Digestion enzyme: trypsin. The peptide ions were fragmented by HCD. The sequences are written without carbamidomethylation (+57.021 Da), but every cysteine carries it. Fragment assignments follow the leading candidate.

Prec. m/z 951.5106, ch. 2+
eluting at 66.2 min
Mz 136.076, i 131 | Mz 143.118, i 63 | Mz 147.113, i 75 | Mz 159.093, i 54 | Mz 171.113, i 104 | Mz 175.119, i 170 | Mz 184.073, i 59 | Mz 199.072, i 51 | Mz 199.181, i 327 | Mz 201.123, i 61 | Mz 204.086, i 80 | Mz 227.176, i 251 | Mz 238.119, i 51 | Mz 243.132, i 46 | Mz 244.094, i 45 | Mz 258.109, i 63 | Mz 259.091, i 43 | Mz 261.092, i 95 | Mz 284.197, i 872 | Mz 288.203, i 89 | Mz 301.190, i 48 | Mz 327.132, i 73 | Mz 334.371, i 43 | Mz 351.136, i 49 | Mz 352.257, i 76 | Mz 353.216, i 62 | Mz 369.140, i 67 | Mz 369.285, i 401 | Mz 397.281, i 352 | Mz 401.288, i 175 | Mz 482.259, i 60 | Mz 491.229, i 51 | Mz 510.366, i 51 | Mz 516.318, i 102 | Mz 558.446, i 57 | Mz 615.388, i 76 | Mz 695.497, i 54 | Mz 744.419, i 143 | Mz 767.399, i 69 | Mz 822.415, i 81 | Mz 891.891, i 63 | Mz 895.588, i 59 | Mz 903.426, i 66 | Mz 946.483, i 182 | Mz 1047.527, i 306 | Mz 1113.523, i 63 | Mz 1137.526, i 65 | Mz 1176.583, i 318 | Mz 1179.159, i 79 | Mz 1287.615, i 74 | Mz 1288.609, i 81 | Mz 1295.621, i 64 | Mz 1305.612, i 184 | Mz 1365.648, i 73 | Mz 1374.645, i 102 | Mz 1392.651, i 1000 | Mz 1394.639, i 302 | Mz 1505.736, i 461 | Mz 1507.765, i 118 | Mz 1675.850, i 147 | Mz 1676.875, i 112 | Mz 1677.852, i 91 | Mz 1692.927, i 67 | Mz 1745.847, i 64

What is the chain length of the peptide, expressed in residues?
A total of 17 residues.

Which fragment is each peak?
int LG-CO = 143.118 | int LG = 171.113 | y1 = 175.119 | a2 = 199.181 | int IS = 201.123 | b2 = 227.176 | int EE = 259.091 | b3 = 284.197 | y2 = 288.203 | a4 = 369.285 | b4 = 397.281 | y3 = 401.288 | b5 = 510.366 | y4 = 516.318 | y5 = 615.388 | y6 = 744.419 | y8 = 946.483 | y9 = 1047.527 | y10 = 1176.583 | y11 = 1305.612 | y12-H2O = 1374.645 | y12 = 1392.651 | y13 = 1505.736 | y15 = 1675.850

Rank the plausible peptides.
ILGLISEETSDEVDIIR
Match confidence: firm

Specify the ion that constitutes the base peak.
What appears at m/z 1392.651 is y12, namely the last 12 residues (SEETSDEVDIIR), charge 1+.

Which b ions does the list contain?
b2, b3, b4 and b5.

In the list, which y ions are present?
y1, y2, y3, y4, y5, y6, y8, y9, y10, y11, y12, y13 and y15.

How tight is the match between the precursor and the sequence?
Since the calculated m/z is 951.5069, the error works out to +3.8 ppm.